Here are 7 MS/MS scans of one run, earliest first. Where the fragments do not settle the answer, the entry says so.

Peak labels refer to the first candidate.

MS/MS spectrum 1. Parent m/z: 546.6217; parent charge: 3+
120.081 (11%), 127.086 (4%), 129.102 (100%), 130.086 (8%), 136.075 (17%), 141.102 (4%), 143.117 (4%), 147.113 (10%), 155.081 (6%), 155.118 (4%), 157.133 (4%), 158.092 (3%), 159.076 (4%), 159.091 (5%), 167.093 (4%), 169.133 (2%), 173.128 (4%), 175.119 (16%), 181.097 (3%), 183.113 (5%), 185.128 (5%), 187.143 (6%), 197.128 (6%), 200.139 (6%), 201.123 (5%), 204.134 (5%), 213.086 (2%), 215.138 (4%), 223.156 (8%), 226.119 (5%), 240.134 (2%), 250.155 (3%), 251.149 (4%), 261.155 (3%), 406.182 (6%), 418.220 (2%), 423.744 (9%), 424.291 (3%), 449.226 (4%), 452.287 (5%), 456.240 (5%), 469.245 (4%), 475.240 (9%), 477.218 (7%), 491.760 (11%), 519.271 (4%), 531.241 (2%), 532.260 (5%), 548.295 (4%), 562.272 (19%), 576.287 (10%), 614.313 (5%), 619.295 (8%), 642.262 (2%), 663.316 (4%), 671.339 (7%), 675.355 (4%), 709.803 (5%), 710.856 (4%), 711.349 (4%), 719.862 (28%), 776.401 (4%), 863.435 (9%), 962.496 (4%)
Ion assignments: 175.119 y1, 418.220 y3, 475.240 y4, 562.272 y5, 675.355 y6, 776.401 y7, 863.435 y8, 962.496 y9, 614.313 y11^2+, 671.339 y12^2+, 719.862 y13^2+, 200.139 b2, 158.092 y1-NH3, 710.856 y13-H2O^2+, 711.349 y13-NH3^2+, 183.113 b2-NH3, 406.182 PNH(cam) internal, 477.218 PNH(cam)A internal, 576.287 PNH(cam)AV internal, 663.316 PNH(cam)AVS internal, 159.091 imm(W)
Rank 1: AKPNH(cam)AVSTLSGGWR (confidence 0.55)

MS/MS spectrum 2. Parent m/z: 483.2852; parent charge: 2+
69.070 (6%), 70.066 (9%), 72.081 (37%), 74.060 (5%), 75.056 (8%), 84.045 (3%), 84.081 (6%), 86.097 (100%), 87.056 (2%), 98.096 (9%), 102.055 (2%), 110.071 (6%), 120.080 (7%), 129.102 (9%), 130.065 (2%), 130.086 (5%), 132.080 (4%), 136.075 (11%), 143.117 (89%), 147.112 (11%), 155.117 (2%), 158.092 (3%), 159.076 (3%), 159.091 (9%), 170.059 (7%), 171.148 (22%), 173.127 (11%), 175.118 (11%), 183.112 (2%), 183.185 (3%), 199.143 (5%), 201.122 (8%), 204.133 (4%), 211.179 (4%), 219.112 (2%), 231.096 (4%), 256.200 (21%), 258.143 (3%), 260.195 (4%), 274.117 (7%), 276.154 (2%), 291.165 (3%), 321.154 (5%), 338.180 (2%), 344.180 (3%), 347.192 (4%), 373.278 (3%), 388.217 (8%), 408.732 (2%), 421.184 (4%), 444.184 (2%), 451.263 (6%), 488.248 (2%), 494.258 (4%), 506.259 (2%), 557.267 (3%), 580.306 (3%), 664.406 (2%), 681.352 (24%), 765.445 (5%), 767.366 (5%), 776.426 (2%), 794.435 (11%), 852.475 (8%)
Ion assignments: 147.112 y1, 260.195 y2, 373.278 y3, 765.445 y7, 852.475 y8, 201.122 b2, 129.102 y1-H2O, 130.086 y1-NH3, 183.112 b2-H2O, 173.127 a2, 74.060 imm(T), 84.081 imm(K-NH3), 86.097 imm(L/I), 120.080 imm(F)
Rank 1: ISTGSFLIK (confidence 0.85)

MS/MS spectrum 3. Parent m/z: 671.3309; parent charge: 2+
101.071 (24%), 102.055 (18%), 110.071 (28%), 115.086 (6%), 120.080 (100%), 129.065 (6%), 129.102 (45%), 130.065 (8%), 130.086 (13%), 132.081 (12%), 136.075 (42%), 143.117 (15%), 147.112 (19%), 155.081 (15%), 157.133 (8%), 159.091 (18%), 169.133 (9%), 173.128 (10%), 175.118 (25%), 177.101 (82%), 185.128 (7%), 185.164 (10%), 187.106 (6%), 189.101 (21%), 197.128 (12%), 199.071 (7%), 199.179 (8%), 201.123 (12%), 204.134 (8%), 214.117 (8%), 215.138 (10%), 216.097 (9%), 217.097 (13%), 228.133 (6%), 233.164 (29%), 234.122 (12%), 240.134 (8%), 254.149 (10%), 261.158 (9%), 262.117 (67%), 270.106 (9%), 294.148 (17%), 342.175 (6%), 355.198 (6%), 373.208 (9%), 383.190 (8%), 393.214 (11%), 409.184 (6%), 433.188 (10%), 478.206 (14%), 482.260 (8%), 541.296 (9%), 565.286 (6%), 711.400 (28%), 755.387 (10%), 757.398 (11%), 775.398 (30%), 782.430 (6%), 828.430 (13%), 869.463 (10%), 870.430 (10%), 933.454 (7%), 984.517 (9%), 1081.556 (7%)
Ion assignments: 147.112 y1, 294.148 y2, 393.214 y3, 775.398 y7, 262.117 b2, 409.184 b3, 129.102 y1-H2O, 130.086 y1-NH3, 711.400 y7-CH4SO, 828.430 y8-H2O, 869.463 y9-CH4SO, 478.206 b4-H2O, 177.101 a1, 234.122 a2, 270.106 PGD internal, 383.190 PGDI internal, 482.260 PGDIV internal, 120.080 imm(F)
Rank 1: (cam)-FGFSAPGDIVM(ox)K (confidence 0.70)

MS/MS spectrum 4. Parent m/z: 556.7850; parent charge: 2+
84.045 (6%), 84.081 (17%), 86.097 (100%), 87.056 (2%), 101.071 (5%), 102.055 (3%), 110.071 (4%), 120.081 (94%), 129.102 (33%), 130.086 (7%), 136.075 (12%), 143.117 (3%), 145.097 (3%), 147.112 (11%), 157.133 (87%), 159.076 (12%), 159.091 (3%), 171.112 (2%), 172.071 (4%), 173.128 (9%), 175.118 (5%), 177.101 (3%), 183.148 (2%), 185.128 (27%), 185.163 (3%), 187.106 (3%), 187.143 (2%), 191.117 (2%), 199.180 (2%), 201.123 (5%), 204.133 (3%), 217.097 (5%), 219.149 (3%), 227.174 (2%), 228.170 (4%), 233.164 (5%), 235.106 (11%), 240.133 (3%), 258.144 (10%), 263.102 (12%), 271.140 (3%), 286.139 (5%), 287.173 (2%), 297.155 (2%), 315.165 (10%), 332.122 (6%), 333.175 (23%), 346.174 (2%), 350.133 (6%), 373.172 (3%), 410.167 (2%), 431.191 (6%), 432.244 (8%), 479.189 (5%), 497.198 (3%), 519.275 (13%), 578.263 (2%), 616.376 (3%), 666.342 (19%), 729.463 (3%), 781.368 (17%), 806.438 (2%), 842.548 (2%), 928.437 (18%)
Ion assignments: 147.112 y1, 333.175 y2, 432.244 y3, 519.275 y4, 666.342 y5, 781.368 y6, 928.437 y7, 185.128 b2, 129.102 y1-H2O, 130.086 y1-NH3, 315.165 y2-H2O, 157.133 a2, 187.106 SV internal, 217.097 FS-H2O internal, 235.106 FS internal, 258.144 VE(cam)-CO internal, 263.102 FD internal, 286.139 VE(cam) internal, 332.122 DFS-H2O internal, 350.133 DFS internal, 373.172 SVE(cam) internal, 410.167 FDF internal, 497.198 FDFS internal, 84.081 imm(K-NH3), 86.097 imm(L/I), 120.081 imm(F)
Rank 1: ALFDFSVE(cam)K (confidence 0.75)

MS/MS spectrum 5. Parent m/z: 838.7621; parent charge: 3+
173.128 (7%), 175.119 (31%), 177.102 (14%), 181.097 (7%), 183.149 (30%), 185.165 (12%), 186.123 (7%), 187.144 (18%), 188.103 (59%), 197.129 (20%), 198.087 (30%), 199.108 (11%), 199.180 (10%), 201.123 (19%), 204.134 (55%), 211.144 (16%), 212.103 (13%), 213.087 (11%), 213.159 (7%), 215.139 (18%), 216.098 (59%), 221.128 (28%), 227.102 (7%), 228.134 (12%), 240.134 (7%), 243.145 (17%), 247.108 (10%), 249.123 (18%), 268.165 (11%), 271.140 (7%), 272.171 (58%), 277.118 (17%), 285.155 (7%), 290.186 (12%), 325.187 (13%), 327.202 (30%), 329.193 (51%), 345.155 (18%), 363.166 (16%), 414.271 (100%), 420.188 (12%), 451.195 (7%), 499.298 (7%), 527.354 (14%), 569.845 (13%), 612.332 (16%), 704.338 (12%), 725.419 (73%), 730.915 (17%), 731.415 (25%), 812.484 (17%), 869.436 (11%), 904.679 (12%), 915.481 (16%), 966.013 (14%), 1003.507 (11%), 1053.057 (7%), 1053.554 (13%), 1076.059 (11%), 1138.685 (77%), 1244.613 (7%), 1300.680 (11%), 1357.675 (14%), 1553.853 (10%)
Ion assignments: 204.134 y2, 414.271 y4, 527.354 y5, 812.484 y8, 1138.685 y11, 569.845 y11^2+, 216.098 b2, 363.166 b3, 420.188 b4, 186.123 y2-H2O, 198.087 b2-H2O, 345.155 b3-H2O, 188.103 a2, 268.165 PIG internal, 327.202 PTK internal, 612.332 PTKGEV internal
Rank 1: NTFGYTFEGDEIPTKGEVLPIGK via the M+2 peak (confidence 0.90)

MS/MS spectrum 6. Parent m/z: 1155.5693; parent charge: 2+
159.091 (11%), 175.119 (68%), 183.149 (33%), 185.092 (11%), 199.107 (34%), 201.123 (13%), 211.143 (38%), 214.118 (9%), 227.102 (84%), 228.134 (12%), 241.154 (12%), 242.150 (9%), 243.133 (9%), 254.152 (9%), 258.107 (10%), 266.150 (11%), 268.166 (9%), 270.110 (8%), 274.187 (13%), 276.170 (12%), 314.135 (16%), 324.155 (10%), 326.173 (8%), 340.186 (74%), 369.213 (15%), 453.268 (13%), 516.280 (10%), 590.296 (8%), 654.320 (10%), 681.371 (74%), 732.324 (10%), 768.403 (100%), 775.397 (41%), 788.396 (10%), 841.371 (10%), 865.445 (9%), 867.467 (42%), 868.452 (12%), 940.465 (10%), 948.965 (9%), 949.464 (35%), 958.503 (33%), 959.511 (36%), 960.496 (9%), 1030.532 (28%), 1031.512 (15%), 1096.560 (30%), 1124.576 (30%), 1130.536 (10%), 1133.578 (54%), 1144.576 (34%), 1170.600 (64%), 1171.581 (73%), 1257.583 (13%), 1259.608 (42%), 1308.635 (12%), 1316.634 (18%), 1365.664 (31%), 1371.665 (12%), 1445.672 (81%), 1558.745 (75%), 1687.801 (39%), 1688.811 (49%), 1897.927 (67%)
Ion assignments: 175.119 y1, 274.187 y2, 681.371 y5, 768.403 y6, 867.467 y7, 1030.532 y8, 1144.576 y9, 1259.608 y10, 1445.672 y11, 1558.745 y12, 1687.801 y13, 1897.927 y15, 949.464 y15^2+, 940.465 y15-H2O^2+, 266.150 b3-H2O, 183.149 PL-CO internal, 185.092 SP internal, 199.107 PE-CO internal, 211.143 PL internal, 227.102 PE internal, 243.133 LE internal, 314.135 SPE internal, 324.155 PEP internal, 340.186 EPL internal, 453.268 PLEL internal, 1688.811 y13 isotope
Rank 1: VSPEPLELE(cam)DNYVSPFYVR (confidence 0.55) or VSPEPLELED(cam)NYVSPFYVR (confidence 0.20)
The peaks do not settle the modification site.

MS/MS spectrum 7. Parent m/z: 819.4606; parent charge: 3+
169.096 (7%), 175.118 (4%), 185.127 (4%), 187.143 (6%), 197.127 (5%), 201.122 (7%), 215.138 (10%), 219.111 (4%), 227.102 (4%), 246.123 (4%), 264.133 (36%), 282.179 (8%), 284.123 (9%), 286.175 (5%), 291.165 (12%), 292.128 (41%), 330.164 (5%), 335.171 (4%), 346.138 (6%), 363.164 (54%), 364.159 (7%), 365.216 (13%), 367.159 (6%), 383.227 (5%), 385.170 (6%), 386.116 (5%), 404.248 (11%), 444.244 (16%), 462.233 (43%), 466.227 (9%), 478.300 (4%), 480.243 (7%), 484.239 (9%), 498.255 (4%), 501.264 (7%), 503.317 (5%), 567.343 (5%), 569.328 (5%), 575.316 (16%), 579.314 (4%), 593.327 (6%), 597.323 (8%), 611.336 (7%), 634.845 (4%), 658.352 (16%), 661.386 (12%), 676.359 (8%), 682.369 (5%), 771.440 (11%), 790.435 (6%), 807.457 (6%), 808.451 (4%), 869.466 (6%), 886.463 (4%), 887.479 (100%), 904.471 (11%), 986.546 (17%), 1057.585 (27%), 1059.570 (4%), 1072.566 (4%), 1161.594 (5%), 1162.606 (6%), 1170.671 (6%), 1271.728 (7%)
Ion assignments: 175.118 y1, 1059.570 y9, 887.479 y15^2+, 215.138 b2, 569.328 b6, 1170.671 y10-NH3, 197.127 b2-H2O, 187.143 a2
Rank 1: LTVGTPLTEQEVKNLTSLARER via the M+1 peak (confidence 0.55)

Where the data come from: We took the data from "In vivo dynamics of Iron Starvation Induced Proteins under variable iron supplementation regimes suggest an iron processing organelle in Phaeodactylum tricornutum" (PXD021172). This sample is of Phaeodactylum tricornutum origin. The enzyme used for digestion was trypsin. Recorded on Q Exactive Plus.